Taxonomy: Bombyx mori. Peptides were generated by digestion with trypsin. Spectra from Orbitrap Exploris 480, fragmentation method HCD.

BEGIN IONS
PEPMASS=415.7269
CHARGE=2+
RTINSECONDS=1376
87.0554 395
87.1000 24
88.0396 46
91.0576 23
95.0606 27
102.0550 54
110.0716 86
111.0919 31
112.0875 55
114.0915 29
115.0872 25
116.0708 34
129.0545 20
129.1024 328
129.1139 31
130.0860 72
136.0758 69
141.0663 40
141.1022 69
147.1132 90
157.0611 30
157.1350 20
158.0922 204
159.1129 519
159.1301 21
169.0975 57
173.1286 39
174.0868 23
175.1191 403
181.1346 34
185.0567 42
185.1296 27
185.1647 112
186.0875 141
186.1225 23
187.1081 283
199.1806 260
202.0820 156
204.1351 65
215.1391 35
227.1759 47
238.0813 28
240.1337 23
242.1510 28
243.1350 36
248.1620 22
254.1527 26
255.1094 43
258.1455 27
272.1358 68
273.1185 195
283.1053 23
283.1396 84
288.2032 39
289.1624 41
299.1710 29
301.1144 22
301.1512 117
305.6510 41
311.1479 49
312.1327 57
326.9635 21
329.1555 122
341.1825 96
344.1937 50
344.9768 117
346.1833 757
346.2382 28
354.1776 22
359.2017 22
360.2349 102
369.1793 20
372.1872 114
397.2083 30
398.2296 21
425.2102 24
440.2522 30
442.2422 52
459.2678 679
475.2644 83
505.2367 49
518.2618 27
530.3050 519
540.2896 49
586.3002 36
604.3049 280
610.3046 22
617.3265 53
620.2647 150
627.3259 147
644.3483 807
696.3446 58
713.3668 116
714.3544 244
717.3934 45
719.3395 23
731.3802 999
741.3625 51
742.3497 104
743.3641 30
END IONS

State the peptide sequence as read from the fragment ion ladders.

Precursor record: m/z 415.7269 | charge 2+ | neutral mass 829.439 Da.

y fragments, read from the C-terminus, starting with one water and one proton (19.018):
y1 175.1191: +156.1013 = R
y2 289.1624: +114.0433 = N
y3 346.1833: +57.0209 = G
y4 459.2678: +113.0845 = L/I
y5 530.3050: +71.0372 = A
y6 644.3483: +114.0433 = N
y7 731.3802: +87.0319 = S
From: last y ion; to: whole peptide (MH+); difference: 99.07 = V

b series (read from the N-terminus; start 1.007, a proton):
b2 187.1081: +186.1008 = a gap that may be S + V (this step gives no order)
b3 301.1512: +114.0431 = N
b4 372.1872: +71.0360 = A

Result: VSNAIGNR, 829.441 Da (calculated). The mass differences alone cannot distinguish L from I.

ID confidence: 0.99
Fragment annotation: y7+ (731.3802) | y6+ (644.3483) | y3+ (346.1833) | y4+ (459.2678) | a2+ (159.1129) | y5+ (530.3050) | y1+ (175.1191) | imm N (87.0554) | b2+ (187.1081) | y7-NH3+ (714.3544) | y1-NH3+ (158.0922) | internal SNA (273.1185) | internal SN (202.0820) | y6-NH3+ (627.3259) | internal NA (186.0875) | y3-NH3+ (329.1555) | b3+ (301.1512) | y7-H2O+ (713.3668) | b4+ (372.1872) | b3-H2O+ (283.1396) | y2-NH3+ (272.1358) | b2-H2O+ (169.0975) | imm R-NH3 (112.0875) | y4-NH3+ (442.2422) | a4+ (344.1937) | internal SNA-H2O (255.1094) | y2+ (289.1624) | imm R (129.1139) | internal NAI (299.1710) | internal AIG (242.1510) | internal AI (185.1296) | internal SN-CO (174.0868) | b4-H2O+ (354.1776) | internal AI-CO (157.1350)